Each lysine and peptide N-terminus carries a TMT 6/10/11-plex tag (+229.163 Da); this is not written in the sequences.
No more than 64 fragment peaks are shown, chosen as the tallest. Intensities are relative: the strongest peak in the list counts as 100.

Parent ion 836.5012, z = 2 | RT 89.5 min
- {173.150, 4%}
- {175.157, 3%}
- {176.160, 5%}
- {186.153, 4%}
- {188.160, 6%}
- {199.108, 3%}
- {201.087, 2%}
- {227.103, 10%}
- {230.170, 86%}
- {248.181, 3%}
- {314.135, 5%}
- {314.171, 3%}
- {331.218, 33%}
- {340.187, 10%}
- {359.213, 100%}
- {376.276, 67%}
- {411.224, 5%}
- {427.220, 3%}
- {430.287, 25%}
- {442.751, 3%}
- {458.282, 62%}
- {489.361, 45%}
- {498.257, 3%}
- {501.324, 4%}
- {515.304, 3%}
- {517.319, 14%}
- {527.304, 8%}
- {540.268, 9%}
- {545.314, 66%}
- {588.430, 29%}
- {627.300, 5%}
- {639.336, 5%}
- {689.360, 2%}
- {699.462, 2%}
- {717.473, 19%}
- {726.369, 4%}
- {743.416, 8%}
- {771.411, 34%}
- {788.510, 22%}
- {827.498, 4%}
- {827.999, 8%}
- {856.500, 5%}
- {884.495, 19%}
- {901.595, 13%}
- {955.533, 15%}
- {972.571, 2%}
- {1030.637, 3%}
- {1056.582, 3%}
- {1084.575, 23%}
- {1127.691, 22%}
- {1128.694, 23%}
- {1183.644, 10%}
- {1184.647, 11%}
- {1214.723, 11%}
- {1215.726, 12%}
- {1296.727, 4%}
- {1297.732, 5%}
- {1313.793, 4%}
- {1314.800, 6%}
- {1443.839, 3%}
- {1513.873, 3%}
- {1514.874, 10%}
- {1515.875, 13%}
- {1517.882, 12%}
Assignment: EVSPELAEVLK
P(correct): 0.99
Close rivals: none in contention
Elemental formula: C70[13C]8H132N14[15N]2O23
Precursor error: +1.1 ppm
Matched intensity: 90%
Cleavages seen: 10 of 10
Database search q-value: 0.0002
Source protein: Acyl-coenzyme A oxidase 1 (Acox1, Q7KML2)
Species: Drosophila melanogaster
Precursor neutral mass: 1670.988 Da
Order not shown by the fragments: none
Labelled peaks:
- {173.150, 4%} unassigned
- {175.157, 3%} unassigned
- {176.160, 5%} unassigned
- {186.153, 4%} unassigned
- {188.160, 6%} unassigned
- {199.108, 3%} internal PE-CO
- {201.087, 2%} internal AE
- {227.103, 10%} internal PE
- {230.170, 86%} intact tag
- {248.181, 3%} unassigned
- {314.135, 5%} internal SPE
- {314.171, 3%} internal ELA
- {331.218, 33%} a1
- {340.187, 10%} internal PEL
- {359.213, 100%} b1
- {376.276, 67%} y1
- {411.224, 5%} internal PELA
- {427.220, 3%} internal SPEL
- {430.287, 25%} a2
- {442.751, 3%} unassigned
- {458.282, 62%} b2
- {489.361, 45%} y2
- {498.257, 3%} unassigned
- {501.324, 4%} unassigned
- {515.304, 3%} unassigned
- {517.319, 14%} a3
- {527.304, 8%} b3-H2O
- {540.268, 9%} internal PELAE
- {545.314, 66%} b3
- {588.430, 29%} y3
- {627.300, 5%} unassigned
- {639.336, 5%} internal PELAEV
- {689.360, 2%} unassigned
- {699.462, 2%} y4-H2O
- {717.473, 19%} y4
- {726.369, 4%} unassigned
- {743.416, 8%} a5
- {771.411, 34%} b5
- {788.510, 22%} y5
- {827.498, 4%} precursor-H2O^2+
- {827.999, 8%} precursor-H2O^2+ iso1
- {856.500, 5%} a6
- {884.495, 19%} b6
- {901.595, 13%} y6
- {955.533, 15%} b7
- {972.571, 2%} unassigned
- {1030.637, 3%} y7
- {1056.582, 3%} a8
- {1084.575, 23%} b8
- {1127.691, 22%} y8
- {1128.694, 23%} y8 iso1
- {1183.644, 10%} b9
- {1184.647, 11%} b9 iso1
- {1214.723, 11%} y9
- {1215.726, 12%} y9 iso1
- {1296.727, 4%} b10
- {1297.732, 5%} b10 iso1
- {1313.793, 4%} y10
- {1314.800, 6%} y10 iso1
- {1443.839, 3%} unassigned
- {1513.873, 3%} unassigned
- {1514.874, 10%} unassigned
- {1515.875, 13%} unassigned
- {1517.882, 12%} unassigned

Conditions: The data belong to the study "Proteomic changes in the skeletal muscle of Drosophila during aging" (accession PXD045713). The material is from Drosophila melanogaster. The proteins had been digested by trypsin. Measured on Orbitrap Fusion (HCD).